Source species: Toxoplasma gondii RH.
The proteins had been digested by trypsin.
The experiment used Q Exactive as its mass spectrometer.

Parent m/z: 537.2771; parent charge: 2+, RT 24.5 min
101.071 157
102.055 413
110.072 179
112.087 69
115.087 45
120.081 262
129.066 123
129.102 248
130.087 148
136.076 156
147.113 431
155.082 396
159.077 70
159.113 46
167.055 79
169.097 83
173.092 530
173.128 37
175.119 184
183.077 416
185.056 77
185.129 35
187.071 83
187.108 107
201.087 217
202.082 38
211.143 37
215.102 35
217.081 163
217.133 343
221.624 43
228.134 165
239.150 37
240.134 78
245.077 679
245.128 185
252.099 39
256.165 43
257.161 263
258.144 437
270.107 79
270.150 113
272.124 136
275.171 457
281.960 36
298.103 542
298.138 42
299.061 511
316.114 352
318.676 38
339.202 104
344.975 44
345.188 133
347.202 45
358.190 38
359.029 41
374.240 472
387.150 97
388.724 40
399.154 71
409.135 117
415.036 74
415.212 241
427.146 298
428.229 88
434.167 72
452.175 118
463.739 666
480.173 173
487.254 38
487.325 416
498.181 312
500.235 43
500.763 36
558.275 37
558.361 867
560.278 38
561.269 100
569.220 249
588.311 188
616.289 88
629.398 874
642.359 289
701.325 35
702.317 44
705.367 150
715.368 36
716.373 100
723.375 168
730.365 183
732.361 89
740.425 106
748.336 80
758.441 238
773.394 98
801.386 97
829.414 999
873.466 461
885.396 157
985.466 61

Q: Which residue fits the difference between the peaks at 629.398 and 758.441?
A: Observed difference: 129.043. Matching residue: glutamate (E). Residue mass: 129.043.

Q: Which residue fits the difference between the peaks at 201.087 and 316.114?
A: The distance between the peaks is 115.027, which fits the residue mass of aspartate (D), 115.027.

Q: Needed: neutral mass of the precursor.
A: 1072.540 Da; that is (m/z − 1.00728) times 2.

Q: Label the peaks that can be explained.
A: 101.071 Imm-Q, 102.055 a1, 129.102 y1-18, 130.087 y1-17, 147.113 y1, 159.077 int. AD-28, 173.092 a2, 183.077 b2-18, 185.129 int. AL, 187.071 int. AD, 201.087 b2, 217.081 int. DE-28, 228.134 int. VQ, 245.077 int. DE, 256.165 int. AAL, 257.161 y2-18, 258.144 y2-17, 272.124 int. EAA, 275.171 y2, 298.103 b3-18, 316.114 b3, 374.240 y3, 387.150 int. ADEA, 427.146 b4-18, 428.229 y8-18^2+, 487.325 y4, 498.181 b5-18, 558.361 y5, 569.220 b6-18, 629.398 y6, 740.425 y7-18, 758.441 y7, 873.466 y8

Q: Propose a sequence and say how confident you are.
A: EADEAALVQK [0.99]

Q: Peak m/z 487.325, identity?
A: m/z 487.325: y4, the last 4 residues (LVQK), charge 1+.

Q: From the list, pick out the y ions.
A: y1, y2, y3, y4, y5, y6, y7 and y8.